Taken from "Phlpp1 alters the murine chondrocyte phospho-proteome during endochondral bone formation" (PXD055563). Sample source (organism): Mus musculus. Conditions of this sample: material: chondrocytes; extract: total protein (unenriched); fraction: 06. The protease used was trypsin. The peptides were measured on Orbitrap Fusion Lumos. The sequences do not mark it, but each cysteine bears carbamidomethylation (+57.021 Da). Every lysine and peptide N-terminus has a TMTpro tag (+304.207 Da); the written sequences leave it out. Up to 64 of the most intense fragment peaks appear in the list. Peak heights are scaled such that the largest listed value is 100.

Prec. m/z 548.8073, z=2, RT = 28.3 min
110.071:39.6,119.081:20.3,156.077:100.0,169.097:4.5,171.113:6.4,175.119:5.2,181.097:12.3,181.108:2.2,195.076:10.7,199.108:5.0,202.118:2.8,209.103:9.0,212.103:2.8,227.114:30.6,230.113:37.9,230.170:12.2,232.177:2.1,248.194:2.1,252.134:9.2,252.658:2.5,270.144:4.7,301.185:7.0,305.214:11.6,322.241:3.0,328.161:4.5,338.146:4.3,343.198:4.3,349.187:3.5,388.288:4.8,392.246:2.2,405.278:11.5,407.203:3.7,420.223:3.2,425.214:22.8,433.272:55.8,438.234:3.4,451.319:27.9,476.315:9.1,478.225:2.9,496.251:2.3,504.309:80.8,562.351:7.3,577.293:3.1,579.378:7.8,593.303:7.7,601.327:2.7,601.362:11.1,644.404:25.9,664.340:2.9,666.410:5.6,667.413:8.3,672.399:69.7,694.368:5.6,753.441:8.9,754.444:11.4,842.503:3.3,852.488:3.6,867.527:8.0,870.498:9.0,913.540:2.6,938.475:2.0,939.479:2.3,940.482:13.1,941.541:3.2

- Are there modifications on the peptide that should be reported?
  No, there is none to report.

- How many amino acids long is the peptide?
  The peptide is 8 residues long.

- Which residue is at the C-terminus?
  H (histidine).

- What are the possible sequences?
  QAPAPTAH
Confidence in the match: near certain

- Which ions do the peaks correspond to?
  110.071  immonium H
156.077  y1
169.097  AP internal
171.113  PT-CO internal
181.097  PT-H2O internal
199.108  PT internal
209.103  y2-H2O
227.114  y2
252.134  APT-H2O internal
270.144  APT internal
305.214  whole tag
328.161  y3
405.278  a1
407.203  y4-H2O
425.214  y4
433.272  b1
438.234  PAPTA internal
476.315  a2
496.251  y5
504.309  b2
593.303  y6
601.362  b3
644.404  a4
664.340  y7
672.399  b4
842.503  a6
852.488  b6-H2O
870.498  b6
913.540  a7
941.541  b7

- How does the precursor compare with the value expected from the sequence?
  The error is +0.3 ppm relative to the theoretical m/z of 548.8072.